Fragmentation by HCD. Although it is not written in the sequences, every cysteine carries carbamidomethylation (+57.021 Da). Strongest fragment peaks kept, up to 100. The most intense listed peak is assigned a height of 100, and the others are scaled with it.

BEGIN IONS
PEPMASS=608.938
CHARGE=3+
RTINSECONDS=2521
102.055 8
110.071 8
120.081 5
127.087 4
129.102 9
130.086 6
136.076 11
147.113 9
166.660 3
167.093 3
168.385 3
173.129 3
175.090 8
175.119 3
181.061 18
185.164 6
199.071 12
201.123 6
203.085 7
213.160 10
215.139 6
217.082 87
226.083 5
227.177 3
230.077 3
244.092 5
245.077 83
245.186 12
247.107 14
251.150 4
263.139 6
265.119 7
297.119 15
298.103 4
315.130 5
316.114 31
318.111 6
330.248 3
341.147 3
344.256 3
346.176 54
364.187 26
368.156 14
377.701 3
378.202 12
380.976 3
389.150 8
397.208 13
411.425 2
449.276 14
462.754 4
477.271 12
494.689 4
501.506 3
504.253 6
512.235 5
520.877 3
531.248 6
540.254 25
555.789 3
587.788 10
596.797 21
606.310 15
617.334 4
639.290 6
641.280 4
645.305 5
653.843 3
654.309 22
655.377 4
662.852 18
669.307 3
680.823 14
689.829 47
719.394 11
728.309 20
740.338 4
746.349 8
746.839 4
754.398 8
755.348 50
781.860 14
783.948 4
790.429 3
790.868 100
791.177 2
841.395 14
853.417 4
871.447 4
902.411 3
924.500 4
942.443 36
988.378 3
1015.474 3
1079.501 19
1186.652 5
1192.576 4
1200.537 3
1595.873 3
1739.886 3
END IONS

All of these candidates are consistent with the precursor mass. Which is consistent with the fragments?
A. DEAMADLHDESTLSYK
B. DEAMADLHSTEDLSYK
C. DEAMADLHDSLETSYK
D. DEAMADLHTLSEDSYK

D, peptide DEAMADLHTLSEDSYK. Matched ions (b and y): 13 for A, 13 for B, 13 for C and 17 for D.

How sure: 99%
Fragment matches:
immonium E: 102.055
immonium H: 110.071
y1-H2O: 129.102
y1-NH3: 130.086
immonium Y: 136.076
y1: 147.113
internal LS-CO: 173.129
internal AM-CO: 175.090
internal LS: 201.123
internal AM: 203.085
internal TL: 215.139
a2: 217.082
b2: 245.077
internal LH: 251.150
b3-H2O: 298.103
b3: 316.114
internal MAD: 318.111
internal AMAD: 389.150
y3: 397.208
y4: 512.235
y9-H2O^2+: 531.248
y9^2+: 540.254
y10-H2O^2+: 587.788
y10^2+: 596.797
y5: 641.280
y11-H2O^2+: 645.305
y11^2+: 654.309
y12-H2O^2+: 680.823
y12^2+: 689.829
y6: 728.309
y13-H2O^2+: 746.349
y13-NH3^2+: 746.839
y13^2+: 755.348
y14-H2O^2+: 781.860
y14^2+: 790.868
y7: 841.395
y8: 942.443
y9: 1079.501
y10: 1192.576